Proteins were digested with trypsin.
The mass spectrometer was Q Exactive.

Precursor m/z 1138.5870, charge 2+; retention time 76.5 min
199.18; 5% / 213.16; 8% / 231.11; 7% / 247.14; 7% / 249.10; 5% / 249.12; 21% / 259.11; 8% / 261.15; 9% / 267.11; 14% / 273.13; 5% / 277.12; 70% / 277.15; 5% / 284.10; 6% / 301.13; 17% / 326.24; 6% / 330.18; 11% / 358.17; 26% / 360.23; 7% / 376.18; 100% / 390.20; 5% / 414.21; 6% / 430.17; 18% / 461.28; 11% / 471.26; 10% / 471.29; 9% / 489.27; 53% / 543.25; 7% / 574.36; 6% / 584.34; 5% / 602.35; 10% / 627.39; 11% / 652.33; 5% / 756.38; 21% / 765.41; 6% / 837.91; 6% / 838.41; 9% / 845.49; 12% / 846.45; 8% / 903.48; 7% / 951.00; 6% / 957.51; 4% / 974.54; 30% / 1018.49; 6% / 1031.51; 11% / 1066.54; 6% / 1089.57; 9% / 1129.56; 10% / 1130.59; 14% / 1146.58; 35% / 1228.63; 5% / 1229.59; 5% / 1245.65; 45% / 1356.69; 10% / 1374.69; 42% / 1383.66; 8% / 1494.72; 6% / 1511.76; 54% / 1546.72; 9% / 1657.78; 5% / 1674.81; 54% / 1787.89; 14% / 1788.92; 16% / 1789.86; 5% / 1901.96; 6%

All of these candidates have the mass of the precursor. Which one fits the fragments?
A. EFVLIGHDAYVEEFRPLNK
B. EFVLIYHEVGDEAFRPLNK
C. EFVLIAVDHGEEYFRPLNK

Option: B; peptide: EFVLIYHEVGDEAFRPLNK. The counts of b and y ions that match are 11 for A, 22 for B and 11 for C.

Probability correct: 0.99
Fragment annotation:
376.18	b3
277.12	b2
1511.76	y13
1674.81	y14
489.27	b4
1245.65	y11
1374.69	y12
1146.58	y10
974.54	y8
358.17	b3-H2O
249.12	a2
756.38	y13 2+
430.17	internal-YHE
301.13	internal-YH
267.11	internal-HE
1130.59	b9
1787.89	y15
845.49	y7
627.39	y5
461.28	a4
1031.51	b8
1356.69	y12-H2O
602.35	b5
471.26	b4-H2O
838.41	y14 2+ 13C
261.15	y2
471.29	y4
1089.57	y9
259.11	b2-H2O
213.16	internal-VL
247.14	internal-FV
360.23	internal-FVL
543.25	internal-IYHE
951.00	y16 2+
765.41	b6
326.24	internal-VLI
837.91	y14 2+
1494.72	y13-NH3
414.21	internal-IYH
574.36	a5
584.34	b5-H2O
1228.63	y11-NH3
1657.78	y14-NH3
249.10	internal-HE-H2O
273.13	internal-YH-CO
957.51	y8-NH3